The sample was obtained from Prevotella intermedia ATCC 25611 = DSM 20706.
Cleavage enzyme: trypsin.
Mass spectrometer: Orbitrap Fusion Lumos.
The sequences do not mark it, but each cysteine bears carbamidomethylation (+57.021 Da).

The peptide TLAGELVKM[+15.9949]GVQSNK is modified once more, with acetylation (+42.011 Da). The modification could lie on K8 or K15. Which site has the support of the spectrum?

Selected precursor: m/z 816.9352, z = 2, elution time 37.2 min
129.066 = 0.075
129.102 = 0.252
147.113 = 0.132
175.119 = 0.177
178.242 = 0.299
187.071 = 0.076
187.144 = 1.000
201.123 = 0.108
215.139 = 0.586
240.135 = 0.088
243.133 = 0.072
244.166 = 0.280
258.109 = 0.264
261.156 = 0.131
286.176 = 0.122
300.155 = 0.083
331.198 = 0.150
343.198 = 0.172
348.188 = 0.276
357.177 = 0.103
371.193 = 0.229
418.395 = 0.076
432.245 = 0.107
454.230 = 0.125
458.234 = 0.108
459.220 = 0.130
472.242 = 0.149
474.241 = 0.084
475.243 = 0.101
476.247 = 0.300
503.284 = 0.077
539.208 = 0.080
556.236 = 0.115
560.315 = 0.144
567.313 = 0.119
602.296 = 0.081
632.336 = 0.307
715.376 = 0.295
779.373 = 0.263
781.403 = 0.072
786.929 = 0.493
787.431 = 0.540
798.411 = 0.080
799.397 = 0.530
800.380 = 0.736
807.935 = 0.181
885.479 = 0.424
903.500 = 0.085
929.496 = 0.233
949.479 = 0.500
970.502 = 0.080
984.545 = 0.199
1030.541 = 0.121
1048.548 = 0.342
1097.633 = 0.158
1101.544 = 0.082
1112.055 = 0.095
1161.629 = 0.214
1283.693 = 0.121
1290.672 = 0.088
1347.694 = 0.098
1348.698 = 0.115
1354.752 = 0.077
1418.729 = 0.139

For y3 at 348.188, y4 at 476.247 and y6 at 632.336, K8 gives a match and placement on K15 gives none. The site is K8, and the peptide is written TLAGELVK[+42.0106]M[+15.9949]GVQSNK.

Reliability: highly likely, 90%
Peak annotations: 129.066 -> internal-AG | 129.102 -> y1-H2O | 147.113 -> y1 | 187.071 -> internal-GE | 187.144 -> a2 | 215.139 -> b2 | 243.133 -> internal-EL | 258.109 -> internal-AGE | 261.156 -> y2 | 286.176 -> b3 | 300.155 -> internal-GEL | 343.198 -> b4 | 348.188 -> y3 | 371.193 -> internal-LAGE | 454.230 -> b5-H2O | 458.234 -> y4-H2O | 459.220 -> y4-NH3 | 472.242 -> b5 | 474.241 -> internal-VK[+42.0106]M[+15.9949]G | 475.243 -> y8²⁺ | 476.247 -> y4 | 567.313 -> b6-H2O | 632.336 -> y6 | 715.376 -> y7-CH4SO | 779.373 -> y7 | 807.935 -> prec-H2O²⁺ | 885.479 -> y8-CH4SO | 949.479 -> y8 | 984.545 -> y9-CH4SO | 1030.541 -> y9-H2O | 1048.548 -> y9 | 1097.633 -> y10-CH4SO | 1161.629 -> y10 | 1283.693 -> y12-CH4SO | 1290.672 -> y11 | 1347.694 -> y12 | 1348.698 -> y12+i | 1418.729 -> y13